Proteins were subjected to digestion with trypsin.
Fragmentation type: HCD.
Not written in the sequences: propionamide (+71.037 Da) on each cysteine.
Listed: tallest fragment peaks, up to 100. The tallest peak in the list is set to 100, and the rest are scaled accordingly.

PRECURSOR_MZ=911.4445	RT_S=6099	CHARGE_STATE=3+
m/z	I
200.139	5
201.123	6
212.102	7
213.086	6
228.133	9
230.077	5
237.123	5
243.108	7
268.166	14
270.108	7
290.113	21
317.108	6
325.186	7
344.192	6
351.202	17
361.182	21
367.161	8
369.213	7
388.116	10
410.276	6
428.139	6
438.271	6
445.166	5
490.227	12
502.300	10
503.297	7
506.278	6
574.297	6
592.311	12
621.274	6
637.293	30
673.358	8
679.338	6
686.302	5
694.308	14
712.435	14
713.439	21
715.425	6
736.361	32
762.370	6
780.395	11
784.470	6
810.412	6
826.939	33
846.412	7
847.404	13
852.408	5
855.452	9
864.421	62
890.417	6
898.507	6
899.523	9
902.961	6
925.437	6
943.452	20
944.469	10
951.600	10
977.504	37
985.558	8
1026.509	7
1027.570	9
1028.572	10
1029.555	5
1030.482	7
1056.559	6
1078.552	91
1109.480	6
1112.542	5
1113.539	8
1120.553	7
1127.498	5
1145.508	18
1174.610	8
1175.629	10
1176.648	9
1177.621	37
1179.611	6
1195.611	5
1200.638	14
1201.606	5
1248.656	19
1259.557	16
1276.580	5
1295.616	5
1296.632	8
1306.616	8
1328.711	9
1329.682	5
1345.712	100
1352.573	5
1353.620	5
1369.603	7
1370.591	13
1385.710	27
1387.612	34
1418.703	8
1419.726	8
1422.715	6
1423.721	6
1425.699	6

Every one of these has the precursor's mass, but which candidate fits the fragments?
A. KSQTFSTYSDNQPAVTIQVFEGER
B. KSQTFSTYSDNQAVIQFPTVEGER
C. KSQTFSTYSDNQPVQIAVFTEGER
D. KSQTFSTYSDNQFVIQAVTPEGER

Answer: A (KSQTFSTYSDNQPAVTIQVFEGER).

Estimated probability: 0.99
Peak identities: 200.139 internal QV-CO | 201.123 internal VT | 228.133 internal QV | 230.077 internal DN | 243.108 internal NQ | 268.166 internal PAV | 317.108 internal SDN | 344.192 b3 | 361.182 y3 | 369.213 internal PAVT | 445.166 internal SDNQ | 490.227 y4 | 574.297 b5-H2O | 592.311 b5 | 621.274 b11-H2O²⁺ | 637.293 y5 | 673.358 y12²⁺ | 679.338 b6 | 694.308 b12²⁺ | 736.361 y6 | 762.370 b7-H2O | 780.395 b7 | 846.412 y7-H2O | 864.421 y7 | 925.437 b8-H2O | 943.452 b8 | 977.504 y8 | 1030.482 b9 | 1078.552 y9 | 1113.539 b20-NH3²⁺ | 1127.498 b10-H2O | 1145.508 b10 | 1177.621 y10 | 1248.656 y11 | 1259.557 b11 | 1345.712 y12 | 1369.603 b12-H2O | 1370.591 b12-NH3 | 1387.612 b12